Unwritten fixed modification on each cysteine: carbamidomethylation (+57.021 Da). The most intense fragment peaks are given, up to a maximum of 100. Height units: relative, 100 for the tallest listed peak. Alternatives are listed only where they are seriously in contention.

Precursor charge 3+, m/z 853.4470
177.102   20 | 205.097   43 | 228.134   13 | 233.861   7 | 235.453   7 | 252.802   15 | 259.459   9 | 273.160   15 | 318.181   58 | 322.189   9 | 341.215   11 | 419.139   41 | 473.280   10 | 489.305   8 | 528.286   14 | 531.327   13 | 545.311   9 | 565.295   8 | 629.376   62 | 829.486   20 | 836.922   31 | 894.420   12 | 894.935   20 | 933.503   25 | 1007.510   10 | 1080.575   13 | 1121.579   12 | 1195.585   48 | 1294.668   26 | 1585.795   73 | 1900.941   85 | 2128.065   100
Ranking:
- GFLINLIDSPGHVDFSSEVTAALR (0.99)
Mods: none; Formula: C115H180N30O36; Mass error: +0.6 ppm; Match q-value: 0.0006; Source protein: Tr-type G domain-containing protein (NEMVEDRAFT_v1g162182, A7RSB9); Taxon: Nematostella vectensis; Neutral mass: 2557.319 Da; Order not shown by the fragments: G1-F2, P10-H12, S16-V19, T20-R24
Assignments:
y5 531.327
y9 933.503
y10 1080.575
y11 1195.585
y12 1294.668
y15 1585.795
y16++ 836.922
y17++ 894.420
y18 1900.941
y19++ 1007.510
y20 2128.065
b2 205.097
b3 318.181
b5 545.311
b5-NH3 528.286
a2 177.102
int. IN 228.134

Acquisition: Organism(s): Nematostella vectensis. Enzymatic digestion was performed using trypsin. Acquisition was done on Q Exactive. Fragment peaks have been charge-reduced to 1+ wherever their charge could be determined.